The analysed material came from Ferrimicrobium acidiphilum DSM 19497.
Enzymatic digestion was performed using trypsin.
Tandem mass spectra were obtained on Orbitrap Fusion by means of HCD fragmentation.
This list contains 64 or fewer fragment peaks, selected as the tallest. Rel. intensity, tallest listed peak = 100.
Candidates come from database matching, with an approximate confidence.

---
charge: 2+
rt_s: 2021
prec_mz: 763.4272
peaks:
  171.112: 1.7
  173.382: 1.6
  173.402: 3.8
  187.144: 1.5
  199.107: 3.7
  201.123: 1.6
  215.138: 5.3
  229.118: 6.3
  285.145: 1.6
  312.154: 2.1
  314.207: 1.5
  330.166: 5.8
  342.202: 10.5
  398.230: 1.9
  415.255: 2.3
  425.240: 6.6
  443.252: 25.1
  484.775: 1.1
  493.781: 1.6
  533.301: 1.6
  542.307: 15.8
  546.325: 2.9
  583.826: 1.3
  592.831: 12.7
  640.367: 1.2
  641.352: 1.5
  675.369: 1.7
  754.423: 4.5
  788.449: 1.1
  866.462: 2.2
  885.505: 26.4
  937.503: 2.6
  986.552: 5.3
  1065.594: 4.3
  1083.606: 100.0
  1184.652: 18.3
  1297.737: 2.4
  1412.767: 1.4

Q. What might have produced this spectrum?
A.
- LN[Deamidated]ITPTPLESQLAK	0.99

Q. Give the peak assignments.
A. 1083.606 = y10; 885.505 = y8; 443.252 = b4; 1184.652 = y11; 542.307 = y10 2+; 592.831 = y11 2+; 342.202 = b3; 425.240 = b4-H2O; 229.118 = b2; 330.166 = int. N[Deamidated]IT; 215.138 = int. IT; 986.552 = y9; 754.423 = prec-H2O 2+; 1065.594 = y10-H2O; 199.107 = int. TP; 546.325 = y5; 1297.737 = y12; 415.255 = a4; 312.154 = int. N[Deamidated]IT-H2O; 171.112 = int. TP-CO; 675.369 = y6; 533.301 = y10-H2O 2+; 201.123 = a2; 493.781 = y9 2+; 314.207 = a3; 187.144 = int. IT-CO; 641.352 = b6; 1412.767 = y13; 583.826 = y11-H2O 2+; 640.367 = y12-H2O 2+; 788.449 = y7; 484.775 = y9-H2O 2+

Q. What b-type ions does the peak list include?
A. b2, b3, b4 and b6.